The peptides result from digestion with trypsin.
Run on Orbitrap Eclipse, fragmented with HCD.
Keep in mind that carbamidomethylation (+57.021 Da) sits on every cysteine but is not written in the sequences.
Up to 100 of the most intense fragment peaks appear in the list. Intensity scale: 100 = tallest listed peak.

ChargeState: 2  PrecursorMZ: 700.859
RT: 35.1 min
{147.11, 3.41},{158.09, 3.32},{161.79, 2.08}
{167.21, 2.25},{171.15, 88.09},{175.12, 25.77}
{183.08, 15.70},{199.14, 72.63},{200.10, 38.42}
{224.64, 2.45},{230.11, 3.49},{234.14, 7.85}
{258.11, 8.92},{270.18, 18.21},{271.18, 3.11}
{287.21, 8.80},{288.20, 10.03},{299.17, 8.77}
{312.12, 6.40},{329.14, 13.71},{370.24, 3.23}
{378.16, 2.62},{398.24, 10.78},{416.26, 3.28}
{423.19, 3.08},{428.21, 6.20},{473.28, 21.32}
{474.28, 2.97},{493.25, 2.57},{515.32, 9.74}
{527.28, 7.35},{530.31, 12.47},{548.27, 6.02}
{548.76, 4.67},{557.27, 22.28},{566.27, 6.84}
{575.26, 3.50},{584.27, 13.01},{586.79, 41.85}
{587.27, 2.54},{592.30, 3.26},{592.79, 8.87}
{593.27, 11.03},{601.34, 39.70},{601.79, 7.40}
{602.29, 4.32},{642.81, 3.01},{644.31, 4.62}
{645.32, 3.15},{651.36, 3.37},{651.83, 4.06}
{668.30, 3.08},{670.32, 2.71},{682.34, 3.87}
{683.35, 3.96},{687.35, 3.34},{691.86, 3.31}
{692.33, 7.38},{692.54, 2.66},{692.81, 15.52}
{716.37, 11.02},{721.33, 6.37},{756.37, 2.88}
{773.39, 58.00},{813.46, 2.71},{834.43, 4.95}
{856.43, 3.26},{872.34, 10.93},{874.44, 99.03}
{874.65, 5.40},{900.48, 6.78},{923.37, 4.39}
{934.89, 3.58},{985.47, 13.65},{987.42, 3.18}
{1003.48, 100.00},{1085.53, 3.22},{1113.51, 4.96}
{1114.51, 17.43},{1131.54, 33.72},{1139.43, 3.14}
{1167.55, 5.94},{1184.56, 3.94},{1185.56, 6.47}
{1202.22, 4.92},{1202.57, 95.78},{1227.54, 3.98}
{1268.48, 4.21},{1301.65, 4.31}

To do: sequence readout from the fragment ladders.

Precursor m/z 700.859, charge 2+, neutral mass 1399.703 Da.

y ladder from the C-terminus, baseline water + proton = 19.018:
y1 175.12: +156.10 = R
y2 288.20: +113.08 = L/I
y3 416.26: +128.06 = Q
y4 473.28: +57.02 = G
y5 601.34: +128.06 = Q
y6 716.37: +115.03 = D
y7 773.39: +57.02 = G
y8 874.44: +101.05 = T
y9 1003.48: +129.04 = E
y10 1131.54: +128.06 = Q
y11 1202.57: +71.03 = A
y12 1301.65: +99.08 = V
End of the y ladder to MH+: 99.06 = V

The b series is read from the N-terminus and starts from a proton (1.007):
b2 199.14: +198.13 = maybe V + V
b3 270.18: +71.04 = A
b4 398.24: +128.06 = Q
b5 527.28: +129.04 = E
b(n) 985.47: +458.19 = unidentified residues
From the last b ion to the whole peptide (MH+, less water): 397.23 = unidentified residues

The spectrum matches VVAQETGDQGQLR, whose calculated mass is 1399.706 Da. The mass differences alone cannot distinguish L from I.

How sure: very strong, 99%
Fragment assignments:
y1-NH3 158.09
a2 171.15
y1 175.12
b2 199.14
int(AQ) 200.10
int(QE-CO) 230.11
int(QE) 258.11
b3 270.18
y2 288.20
int(VAQ) 299.17
int(AQE) 329.14
a4 370.24
b4 398.24
y3 416.26
int(VAQE) 428.21
y4 473.28
b5 527.28
y10-H2O²⁺ 557.27
y10²⁺ 566.27
y11-H2O²⁺ 592.79
y11-NH3²⁺ 593.27
y5 601.34
y11²⁺ 601.79
y12-NH3²⁺ 642.81
y6 716.37
y7-NH3 756.37
y7 773.39
y8-H2O 856.43
y8 874.44
b10 985.47
y9 1003.48
a11 1085.53
b11 1113.51
y10-NH3 1114.51
y10 1131.54
y11-H2O 1184.56
y11-NH3 1185.56
y11 1202.57
y12 1301.65